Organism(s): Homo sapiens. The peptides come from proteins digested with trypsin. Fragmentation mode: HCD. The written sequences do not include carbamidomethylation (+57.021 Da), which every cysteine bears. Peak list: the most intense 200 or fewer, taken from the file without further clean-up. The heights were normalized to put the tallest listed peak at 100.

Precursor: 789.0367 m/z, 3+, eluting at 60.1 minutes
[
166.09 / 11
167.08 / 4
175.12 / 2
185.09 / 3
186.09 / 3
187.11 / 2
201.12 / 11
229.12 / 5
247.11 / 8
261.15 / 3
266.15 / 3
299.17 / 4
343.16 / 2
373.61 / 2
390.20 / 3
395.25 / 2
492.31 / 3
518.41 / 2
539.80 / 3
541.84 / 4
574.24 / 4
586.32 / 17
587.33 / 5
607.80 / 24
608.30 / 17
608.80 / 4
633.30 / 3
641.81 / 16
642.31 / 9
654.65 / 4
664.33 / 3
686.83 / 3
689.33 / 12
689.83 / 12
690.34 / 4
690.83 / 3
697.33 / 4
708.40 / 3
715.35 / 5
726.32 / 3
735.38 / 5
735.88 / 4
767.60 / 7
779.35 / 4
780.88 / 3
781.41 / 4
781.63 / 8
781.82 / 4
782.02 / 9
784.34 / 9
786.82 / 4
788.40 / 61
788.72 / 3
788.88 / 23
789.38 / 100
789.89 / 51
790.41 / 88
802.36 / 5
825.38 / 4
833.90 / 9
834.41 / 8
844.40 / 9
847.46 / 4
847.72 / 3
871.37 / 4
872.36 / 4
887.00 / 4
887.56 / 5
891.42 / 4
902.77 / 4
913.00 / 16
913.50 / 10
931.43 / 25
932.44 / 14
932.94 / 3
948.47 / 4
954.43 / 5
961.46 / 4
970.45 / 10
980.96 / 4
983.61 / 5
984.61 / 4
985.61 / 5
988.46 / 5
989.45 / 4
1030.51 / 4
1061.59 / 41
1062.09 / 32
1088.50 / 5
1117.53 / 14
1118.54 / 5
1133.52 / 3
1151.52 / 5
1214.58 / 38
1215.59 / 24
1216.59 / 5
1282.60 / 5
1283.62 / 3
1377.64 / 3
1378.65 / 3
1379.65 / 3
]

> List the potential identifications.
EVSSADNVSVYPSVSEEPVENK [almost certain]

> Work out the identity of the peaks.
1214.58 -> y11, 931.43 -> y8, 607.80 -> y11^2, 1215.59 -> y11 M+1, 608.30 -> y11^2 M+1, 586.32 -> y5, 1117.53 -> y10, 932.44 -> y8 M+1, 689.83 -> y12^2 M+1, 689.33 -> y12^2, 201.12 -> a2, 970.45 -> b10-H2O, 784.34 -> b8-H2O, 844.40 -> y7, 802.36 -> b8, 715.35 -> y6, 229.12 -> b2, 988.46 -> b10, 1216.59 -> y11 M+2, 587.33 -> y5 M+1, 1151.52 -> b11, 1030.51 -> y9, 872.36 -> b9-NH3, 608.80 -> y11^2 M+2, 871.37 -> b9-H2O, 167.08 -> int. PS-H2O, 1133.52 -> b11-H2O, 1377.64 -> y12, 1378.65 -> y12 M+1, 1379.65 -> y12 M+2, 185.09 -> int. PS, 390.20 -> y3, 261.15 -> y2, 187.11 -> int. VS, 343.16 -> int. VEN

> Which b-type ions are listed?
b2, b8, b10 and b11.